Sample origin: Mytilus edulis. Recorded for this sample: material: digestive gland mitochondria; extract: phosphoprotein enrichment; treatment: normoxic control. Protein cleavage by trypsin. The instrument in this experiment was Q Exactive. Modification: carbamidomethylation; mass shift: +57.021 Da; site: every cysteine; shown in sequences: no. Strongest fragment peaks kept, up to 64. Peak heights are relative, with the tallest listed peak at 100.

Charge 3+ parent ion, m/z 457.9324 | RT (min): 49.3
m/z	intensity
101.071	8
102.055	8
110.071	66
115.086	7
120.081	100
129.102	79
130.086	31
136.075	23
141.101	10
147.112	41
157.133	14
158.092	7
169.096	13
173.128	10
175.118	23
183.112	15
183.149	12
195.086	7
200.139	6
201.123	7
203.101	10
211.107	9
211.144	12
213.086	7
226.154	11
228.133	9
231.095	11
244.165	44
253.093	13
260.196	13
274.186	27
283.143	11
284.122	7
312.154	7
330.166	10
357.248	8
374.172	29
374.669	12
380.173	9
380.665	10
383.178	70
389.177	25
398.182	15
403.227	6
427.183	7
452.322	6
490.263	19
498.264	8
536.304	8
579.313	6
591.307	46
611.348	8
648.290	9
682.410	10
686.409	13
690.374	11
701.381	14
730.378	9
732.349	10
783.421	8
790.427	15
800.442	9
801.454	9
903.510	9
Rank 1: TEKPLLVTSEVR (very high)
Formula: C60H106N16O20
Calculated monoisotopic mass: 1370.7769 Da
Matched intensity: 17%
Observed mass: 1370.775 Da
Order taken from the database: T1-E2, K3-L6
Annotated peaks:
102.06,imm. E
158.09,y(1)-NH3
175.12,y(1)
203.10,a(2)
213.09,b(2)-H2O
231.10,b(2)
274.19,y(2)
403.23,y(3)
490.26,y(4)
591.31,y(5)
682.41,b(6)
690.37,y(6)